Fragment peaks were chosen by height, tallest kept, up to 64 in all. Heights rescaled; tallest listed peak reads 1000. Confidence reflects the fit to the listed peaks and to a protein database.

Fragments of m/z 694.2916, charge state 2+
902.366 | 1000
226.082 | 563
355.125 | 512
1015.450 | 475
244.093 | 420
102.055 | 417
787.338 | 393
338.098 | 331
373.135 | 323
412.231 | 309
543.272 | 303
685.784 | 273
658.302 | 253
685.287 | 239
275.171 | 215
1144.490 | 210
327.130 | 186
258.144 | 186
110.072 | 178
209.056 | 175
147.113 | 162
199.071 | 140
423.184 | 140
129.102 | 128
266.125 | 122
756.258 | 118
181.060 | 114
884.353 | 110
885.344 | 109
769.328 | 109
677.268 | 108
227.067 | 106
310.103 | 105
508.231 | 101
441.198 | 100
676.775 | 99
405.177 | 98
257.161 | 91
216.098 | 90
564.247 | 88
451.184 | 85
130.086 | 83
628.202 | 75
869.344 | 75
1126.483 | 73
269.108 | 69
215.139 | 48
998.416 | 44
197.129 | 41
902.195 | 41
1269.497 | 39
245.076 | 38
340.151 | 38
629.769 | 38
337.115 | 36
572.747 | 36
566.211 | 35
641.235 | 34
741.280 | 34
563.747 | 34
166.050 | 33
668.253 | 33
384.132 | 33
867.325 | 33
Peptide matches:
1. ENELDEDMHQK | confident, 99%
Mods: none; Theoretical neutral mass: 1386.5722 Da; Mass error: -2.5 ppm; Bond coverage: 10 of 10; Measured neutral mass: 1386.569 Da; Order not shown by the fragments: none
Peak annotations:
902.366	y7+
226.082	b2-H2O+
355.125	b3-H2O+
1015.450	y8+
244.093	b2+
102.055	a1+
787.338	y6+
373.135	b3+
412.231	y3+
543.272	y4+
685.784	precursor-NH3++
658.302	y5+
685.287	precursor-H2O++
275.171	y2+
1144.490	y9+
258.144	y2-NH3+
110.072	immonium H
147.113	y1+
129.102	y1-H2O+
266.125	internal HQ
884.353	y7-H2O+
885.344	y7-NH3+
769.328	y6-H2O+
227.067	b2-NH3+
508.231	y8++
257.161	y2-H2O+
216.098	a2+
130.086	y1-NH3+
1126.483	y9-H2O+
269.108	internal MH
998.416	y8-NH3+
245.076	internal DE
629.769	y10++
572.747	y9++
563.747	y9-H2O++
384.132	internal DMH

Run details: The sample was obtained from Homo sapiens. The sample: method: Q Exactive, LC-MS/MS. The spectra were recorded with HCD fragmentation.